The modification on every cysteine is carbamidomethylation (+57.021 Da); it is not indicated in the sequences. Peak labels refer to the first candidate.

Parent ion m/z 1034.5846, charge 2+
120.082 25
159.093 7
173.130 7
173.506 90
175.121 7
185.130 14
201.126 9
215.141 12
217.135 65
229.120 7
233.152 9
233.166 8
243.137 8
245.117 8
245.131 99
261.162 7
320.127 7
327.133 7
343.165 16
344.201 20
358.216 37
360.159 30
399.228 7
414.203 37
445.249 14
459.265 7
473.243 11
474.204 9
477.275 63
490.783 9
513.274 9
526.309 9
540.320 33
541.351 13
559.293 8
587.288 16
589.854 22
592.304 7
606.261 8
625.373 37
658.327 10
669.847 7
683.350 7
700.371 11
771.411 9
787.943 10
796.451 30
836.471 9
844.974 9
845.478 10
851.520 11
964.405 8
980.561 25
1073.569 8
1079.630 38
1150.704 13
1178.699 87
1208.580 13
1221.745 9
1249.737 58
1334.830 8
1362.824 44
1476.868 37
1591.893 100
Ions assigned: y(2) 233.15; y(4) 477.28; y(5) 592.30; b(2) 185.13; b(5) 541.35; b(8) 851.52; b(9) 980.56; b(9)^2 490.78; b(10) 1079.63; b(10)^2 540.32; b(11) 1178.70; b(11)^2 589.85; b(12) 1249.74; b(12)^2 625.37; b(13) 1362.82; b(14) 1476.87; b(15) 1591.89; b(15)^2 796.45; b(16)^2 844.97; y(2)-H2O 215.14; y(4)-H2O 459.27; b(15)-NH3^2 787.94; b(16)-NH3^2 836.47; a(11) 1150.70; a(12) 1221.75; a(13) 1334.83; internal LS-CO 173.13; internal LS 201.13; internal PF-CO 217.14; internal VE 229.12; internal FI-CO 233.17; internal PF 245.13; internal FI 261.16; internal NDP 327.13; internal NVE 343.17; internal PFI 358.22; internal DPF 360.16; internal EVVA 399.23; internal ALND 414.20; internal DPFI 473.24; internal NDPF 474.20; imm. F 120.08; b(16)^2 iso1 845.48
Putative peptide: IALSRPNVEVVALNDPFIT
Confidence: 99%
Formula: C94H154N24O28
Calculated monoisotopic mass: 2067.1364 Da
Precursor error: +8.8 ppm
Share of listed intensity explained: 80%
Source protein: Glyceraldehyde-3-phosphate dehydrogenase 3 (TDH3, P00359)
Residues: 19-37
Species: Saccharomyces cerevisiae
Observed mass: 2067.155 Da
Cleavage: one end was not made by the enzyme

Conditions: Species sampled: Saccharomyces cerevisiae. Experimental condition: method: nano C18 LC, Orbitrap Fusion DDA, label-free. Proteins were proteolysed with trypsin. The peptide ions were fragmented by HCD.